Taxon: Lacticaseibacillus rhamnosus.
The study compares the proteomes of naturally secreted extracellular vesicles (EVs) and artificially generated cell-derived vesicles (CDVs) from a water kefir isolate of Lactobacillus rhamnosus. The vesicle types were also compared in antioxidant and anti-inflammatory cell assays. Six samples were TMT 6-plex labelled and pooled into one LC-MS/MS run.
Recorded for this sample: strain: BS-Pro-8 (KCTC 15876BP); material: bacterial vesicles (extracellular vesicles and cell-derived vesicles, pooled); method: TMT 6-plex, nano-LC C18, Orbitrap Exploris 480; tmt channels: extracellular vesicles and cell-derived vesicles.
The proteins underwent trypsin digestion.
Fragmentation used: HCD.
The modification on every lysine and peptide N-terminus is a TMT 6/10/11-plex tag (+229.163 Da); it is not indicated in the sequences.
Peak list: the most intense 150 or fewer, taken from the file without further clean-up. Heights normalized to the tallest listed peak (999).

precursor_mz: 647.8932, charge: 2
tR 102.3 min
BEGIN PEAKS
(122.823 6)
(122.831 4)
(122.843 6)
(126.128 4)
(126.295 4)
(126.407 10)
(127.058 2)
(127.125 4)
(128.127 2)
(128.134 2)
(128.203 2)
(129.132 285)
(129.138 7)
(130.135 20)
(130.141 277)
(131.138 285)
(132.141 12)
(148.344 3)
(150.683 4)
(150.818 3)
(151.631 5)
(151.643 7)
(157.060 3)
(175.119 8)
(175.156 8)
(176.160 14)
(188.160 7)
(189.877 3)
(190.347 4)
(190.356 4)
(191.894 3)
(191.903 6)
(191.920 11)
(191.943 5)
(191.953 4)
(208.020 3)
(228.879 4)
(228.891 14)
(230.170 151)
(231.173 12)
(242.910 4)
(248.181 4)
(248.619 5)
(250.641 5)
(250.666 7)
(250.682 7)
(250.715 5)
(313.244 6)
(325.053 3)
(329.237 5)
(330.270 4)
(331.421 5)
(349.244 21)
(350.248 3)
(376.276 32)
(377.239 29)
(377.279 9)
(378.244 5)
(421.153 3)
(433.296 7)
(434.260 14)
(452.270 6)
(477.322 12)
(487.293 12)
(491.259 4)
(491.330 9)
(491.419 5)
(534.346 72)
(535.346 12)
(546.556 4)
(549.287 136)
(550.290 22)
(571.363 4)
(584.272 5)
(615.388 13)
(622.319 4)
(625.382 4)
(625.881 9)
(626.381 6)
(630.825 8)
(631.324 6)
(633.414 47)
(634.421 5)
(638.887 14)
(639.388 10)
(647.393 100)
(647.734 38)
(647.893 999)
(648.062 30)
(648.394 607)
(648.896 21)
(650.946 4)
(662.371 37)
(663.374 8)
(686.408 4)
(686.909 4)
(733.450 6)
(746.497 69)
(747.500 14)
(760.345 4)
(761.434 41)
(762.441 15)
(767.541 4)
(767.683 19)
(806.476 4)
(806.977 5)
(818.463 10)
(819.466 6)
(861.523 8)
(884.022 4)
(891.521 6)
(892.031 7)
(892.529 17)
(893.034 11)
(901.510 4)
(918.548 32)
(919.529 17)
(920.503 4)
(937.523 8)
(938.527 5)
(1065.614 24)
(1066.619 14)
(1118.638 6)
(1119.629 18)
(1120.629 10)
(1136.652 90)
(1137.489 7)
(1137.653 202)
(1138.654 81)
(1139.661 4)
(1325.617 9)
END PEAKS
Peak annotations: tag reporter = 126.128 | tag reporter = 127.125 | tag reporter = 128.127 | tag reporter = 128.134 | tag reporter = 129.132 | tag reporter = 129.138 | tag reporter = 130.135 | tag reporter = 130.141 | tag reporter = 131.138 | tag reporter M+1 = 132.141 | cleaved tag = 230.170 | cleaved tag M+1 = 231.173 | a1 = 349.244 | a1 M+1 = 350.248 | y1 = 376.276 | b1 = 377.239 | y1 M+1 = 377.279 | b1 M+1 = 378.244 | b2 = 434.260 | y2 = 477.322 | y3 = 534.346 | y3 M+1 = 535.346 | b3 = 549.287 | b3 M+1 = 550.290 | y4 = 633.414 | y4 M+1 = 634.421 | parent-H2O^2 = 638.887 | parent-H2O^2 M+1 = 639.388 | parent^2 = 647.893 | parent^2 M+1 = 648.394 | parent^2 M+2 = 648.896 | b4 = 662.371 | b4 M+1 = 663.374 | a5 = 733.450 | y5 = 746.497 | y5 M+1 = 747.500 | b5 = 761.434 | b5 M+1 = 762.441 | b6 = 818.463 | b6 M+1 = 819.466 | y6 = 861.523 | y7 = 918.548
Leading candidate: FGDIVGTK
Certainty: confident
Modified residues: only the fixed ones | Matched intensity: 76% | Bond coverage: 7 of 7 | Measured neutral mass: 1293.772 Da | Order not shown by the fragments: none